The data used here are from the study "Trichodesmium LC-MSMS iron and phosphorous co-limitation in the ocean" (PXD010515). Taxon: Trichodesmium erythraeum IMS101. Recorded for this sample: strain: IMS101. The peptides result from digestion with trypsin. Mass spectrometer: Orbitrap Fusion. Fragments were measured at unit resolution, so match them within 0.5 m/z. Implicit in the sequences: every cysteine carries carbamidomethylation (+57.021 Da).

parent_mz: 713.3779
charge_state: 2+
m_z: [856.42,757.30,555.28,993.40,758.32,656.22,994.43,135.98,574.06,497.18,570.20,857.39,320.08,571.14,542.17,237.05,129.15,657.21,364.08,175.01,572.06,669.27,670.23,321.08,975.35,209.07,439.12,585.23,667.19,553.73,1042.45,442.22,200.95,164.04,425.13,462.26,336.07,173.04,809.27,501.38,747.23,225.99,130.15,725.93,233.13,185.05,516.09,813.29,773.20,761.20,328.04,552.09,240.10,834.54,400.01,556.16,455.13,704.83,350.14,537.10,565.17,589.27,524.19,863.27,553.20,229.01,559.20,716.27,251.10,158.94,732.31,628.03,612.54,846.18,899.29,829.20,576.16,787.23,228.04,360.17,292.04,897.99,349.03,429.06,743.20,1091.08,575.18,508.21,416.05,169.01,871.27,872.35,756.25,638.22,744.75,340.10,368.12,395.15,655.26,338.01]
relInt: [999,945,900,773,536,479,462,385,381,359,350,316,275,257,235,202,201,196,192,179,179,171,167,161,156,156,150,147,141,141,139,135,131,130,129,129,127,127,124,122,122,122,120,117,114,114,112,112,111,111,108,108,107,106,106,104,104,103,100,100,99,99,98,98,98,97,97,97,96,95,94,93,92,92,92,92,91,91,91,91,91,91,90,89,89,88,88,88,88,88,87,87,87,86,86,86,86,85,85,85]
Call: N(deam)GFIHVSDLGPLR - 98%
Modified residues: deamidation on N1
Bonds covered: 10 of 12
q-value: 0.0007
Measured neutral mass: 1424.741 Da
Fragment ions:
175.01  y1
442.22  y4
555.28  y5
757.30  y7
856.42  y8
993.40  y9
497.18  y9^2
656.22  y12^2
173.04  b2
320.08  b3
570.20  b5
669.27  b6
756.25  b7
871.27  b8
368.12  y3-NH3
425.13  y4-NH3
416.05  b4-NH3
552.09  b5-H2O
292.04  a3
542.17  a5
556.16  y5 13C
758.32  y7 13C
857.39  y8 13C
994.43  y9 13C